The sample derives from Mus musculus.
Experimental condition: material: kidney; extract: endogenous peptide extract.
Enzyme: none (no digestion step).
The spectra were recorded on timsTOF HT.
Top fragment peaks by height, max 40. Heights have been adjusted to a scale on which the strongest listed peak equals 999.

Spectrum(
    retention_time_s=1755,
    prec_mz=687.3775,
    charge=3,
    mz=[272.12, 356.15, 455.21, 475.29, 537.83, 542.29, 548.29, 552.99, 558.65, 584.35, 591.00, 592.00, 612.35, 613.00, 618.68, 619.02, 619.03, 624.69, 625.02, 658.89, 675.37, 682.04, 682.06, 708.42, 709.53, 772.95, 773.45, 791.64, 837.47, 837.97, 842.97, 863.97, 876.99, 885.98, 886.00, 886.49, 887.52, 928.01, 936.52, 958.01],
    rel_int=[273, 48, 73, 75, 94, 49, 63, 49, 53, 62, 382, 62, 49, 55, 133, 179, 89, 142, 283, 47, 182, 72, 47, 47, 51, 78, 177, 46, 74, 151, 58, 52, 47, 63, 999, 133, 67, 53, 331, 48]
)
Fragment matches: y4 475.29 | y9++ 537.83 | y11++ +LE 658.89 | y12++ +V 708.42 | y13++ +E 772.95 | y14++ +E 837.47 | y15++ +P 886.00 | y15+++ 591.00 | y16++ +T 936.52 | y15-H2O++ 876.99 | y16-NH3++ 928.01 | b3-H2O 272.12 | int(PEE) 356.15 | int(PEEV) 455.21
Best candidate: STTPEEVLEKLKTEAEKK
Confidence in the match: 0.90
Formula: C89H154N22O33 | Monoisotopic mass: 2059.1049 Da | Backbone bonds with an ion: 8 of 17 | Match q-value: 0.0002 | Precursor neutral mass: 2059.111 Da